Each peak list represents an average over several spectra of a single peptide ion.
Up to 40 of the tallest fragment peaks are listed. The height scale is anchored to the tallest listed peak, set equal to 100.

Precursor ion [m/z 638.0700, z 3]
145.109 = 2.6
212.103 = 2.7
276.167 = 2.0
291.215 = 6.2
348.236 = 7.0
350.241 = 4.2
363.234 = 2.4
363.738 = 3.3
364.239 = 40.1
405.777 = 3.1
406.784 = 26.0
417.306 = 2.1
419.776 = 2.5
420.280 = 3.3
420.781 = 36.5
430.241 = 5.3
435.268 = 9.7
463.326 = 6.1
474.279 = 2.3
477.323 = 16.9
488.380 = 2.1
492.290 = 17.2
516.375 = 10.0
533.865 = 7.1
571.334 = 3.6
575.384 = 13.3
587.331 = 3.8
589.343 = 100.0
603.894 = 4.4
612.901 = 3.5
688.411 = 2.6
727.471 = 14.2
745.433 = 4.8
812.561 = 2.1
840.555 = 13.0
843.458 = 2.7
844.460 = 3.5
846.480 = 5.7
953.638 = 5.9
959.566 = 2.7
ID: [+144.1021]-K[+144.1021]VPNIIITGVPGSGK[+144.1021]
ID confidence: 99%
Bond coverage: 13 of 14
Protein: Adenylate kinase isoenzyme 6 homolog (PFA_0530c, Q8I236)
Residues the ladder does not order: P3-N4
Identified fragments:
291.22,y1
348.24,y2
435.27,y3
492.29,y4
589.34,y5
688.41,y6
745.43,y7
846.48,y8
959.57,y9
417.31,b1
516.38,b2
727.47,b4
364.24,b4^2+
840.56,b5
420.78,b5^2+
953.64,b6
477.32,b6^2+
533.87,b7^2+
612.90,b9^2+
474.28,y4-18
571.33,y5-18
575.38,b8-18^2+
603.89,b9-18^2+
488.38,a2
812.56,a5
212.10,int. PN
145.11,intact tag

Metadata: This one is from Plasmodium falciparum. Method used for fragmentation: HCD.